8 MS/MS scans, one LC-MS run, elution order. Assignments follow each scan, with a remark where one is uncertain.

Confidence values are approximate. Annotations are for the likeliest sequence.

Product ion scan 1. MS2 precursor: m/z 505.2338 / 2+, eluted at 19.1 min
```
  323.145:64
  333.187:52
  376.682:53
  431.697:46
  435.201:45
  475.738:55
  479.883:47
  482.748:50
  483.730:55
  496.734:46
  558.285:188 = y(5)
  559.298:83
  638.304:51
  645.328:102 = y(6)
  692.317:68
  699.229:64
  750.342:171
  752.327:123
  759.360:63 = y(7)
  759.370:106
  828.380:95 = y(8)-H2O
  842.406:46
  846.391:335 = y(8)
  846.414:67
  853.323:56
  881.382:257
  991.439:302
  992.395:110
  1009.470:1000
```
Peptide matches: {"YSNSPENAK": 0.95}

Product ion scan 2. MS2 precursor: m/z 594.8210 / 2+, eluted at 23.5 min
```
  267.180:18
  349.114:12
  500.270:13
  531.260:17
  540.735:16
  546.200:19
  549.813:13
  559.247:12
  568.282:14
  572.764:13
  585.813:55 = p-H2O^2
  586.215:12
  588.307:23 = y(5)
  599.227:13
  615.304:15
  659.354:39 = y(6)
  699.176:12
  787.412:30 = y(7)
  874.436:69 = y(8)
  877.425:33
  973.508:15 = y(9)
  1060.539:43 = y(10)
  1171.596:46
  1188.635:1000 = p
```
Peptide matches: {"KSVSQAEGNIR": 0.98}

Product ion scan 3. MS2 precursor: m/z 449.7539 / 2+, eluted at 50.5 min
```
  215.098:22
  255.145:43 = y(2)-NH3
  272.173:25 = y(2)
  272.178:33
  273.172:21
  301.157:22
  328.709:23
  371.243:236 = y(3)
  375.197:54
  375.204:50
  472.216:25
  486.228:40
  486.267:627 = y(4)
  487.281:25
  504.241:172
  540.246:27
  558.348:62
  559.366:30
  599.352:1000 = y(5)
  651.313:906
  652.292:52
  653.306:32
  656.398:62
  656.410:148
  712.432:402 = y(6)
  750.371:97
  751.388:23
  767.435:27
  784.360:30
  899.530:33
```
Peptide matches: {"GEIIDVPR": 0.95}

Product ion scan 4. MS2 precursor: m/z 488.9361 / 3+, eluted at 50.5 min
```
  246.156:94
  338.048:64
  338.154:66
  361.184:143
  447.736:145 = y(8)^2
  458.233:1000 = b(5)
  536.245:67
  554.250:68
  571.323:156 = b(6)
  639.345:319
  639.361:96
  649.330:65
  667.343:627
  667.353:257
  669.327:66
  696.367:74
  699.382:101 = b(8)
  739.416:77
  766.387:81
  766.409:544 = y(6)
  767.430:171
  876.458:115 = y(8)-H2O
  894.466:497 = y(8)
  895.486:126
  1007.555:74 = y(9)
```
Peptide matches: {"SGQGKIGANSVYKR": 0.60}

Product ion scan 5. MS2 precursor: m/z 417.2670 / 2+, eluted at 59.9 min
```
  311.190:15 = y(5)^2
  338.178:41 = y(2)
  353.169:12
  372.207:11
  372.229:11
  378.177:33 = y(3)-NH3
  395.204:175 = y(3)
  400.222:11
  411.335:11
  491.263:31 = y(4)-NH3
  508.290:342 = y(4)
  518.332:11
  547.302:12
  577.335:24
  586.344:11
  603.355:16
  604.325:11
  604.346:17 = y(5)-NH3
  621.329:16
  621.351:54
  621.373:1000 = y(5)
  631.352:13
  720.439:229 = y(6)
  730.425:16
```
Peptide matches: {"LVLIGYR": 0.95}

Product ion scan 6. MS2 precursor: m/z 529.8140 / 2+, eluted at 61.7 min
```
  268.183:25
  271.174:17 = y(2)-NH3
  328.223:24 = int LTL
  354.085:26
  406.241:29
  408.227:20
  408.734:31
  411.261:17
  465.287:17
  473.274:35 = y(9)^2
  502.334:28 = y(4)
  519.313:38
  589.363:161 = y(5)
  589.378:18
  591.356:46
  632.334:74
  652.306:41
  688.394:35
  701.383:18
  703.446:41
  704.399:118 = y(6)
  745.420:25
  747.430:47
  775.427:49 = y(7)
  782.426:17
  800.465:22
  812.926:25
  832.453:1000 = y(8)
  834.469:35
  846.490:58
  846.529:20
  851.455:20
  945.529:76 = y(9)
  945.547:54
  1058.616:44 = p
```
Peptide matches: {"LIGADSLTLR": 0.98}

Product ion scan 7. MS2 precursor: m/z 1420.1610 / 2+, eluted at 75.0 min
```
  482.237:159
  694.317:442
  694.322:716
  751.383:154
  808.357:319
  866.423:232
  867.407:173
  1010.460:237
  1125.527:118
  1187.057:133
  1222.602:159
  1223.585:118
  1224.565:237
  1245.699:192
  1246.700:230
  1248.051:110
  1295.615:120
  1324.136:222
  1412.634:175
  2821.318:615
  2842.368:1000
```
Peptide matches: unassigned

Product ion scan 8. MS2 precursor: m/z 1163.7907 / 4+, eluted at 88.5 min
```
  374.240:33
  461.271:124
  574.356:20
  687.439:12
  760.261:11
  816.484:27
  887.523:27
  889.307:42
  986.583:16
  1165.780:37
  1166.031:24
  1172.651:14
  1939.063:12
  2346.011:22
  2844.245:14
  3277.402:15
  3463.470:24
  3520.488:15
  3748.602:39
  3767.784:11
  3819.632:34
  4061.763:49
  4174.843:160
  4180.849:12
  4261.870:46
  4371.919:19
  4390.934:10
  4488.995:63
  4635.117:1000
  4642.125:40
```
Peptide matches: no peptide assigned

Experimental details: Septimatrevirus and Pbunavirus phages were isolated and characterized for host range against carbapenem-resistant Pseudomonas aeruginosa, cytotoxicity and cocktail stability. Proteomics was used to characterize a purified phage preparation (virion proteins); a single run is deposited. The peptides come from proteins digested with trypsin. Mass spectrometer used: timsTOF HT.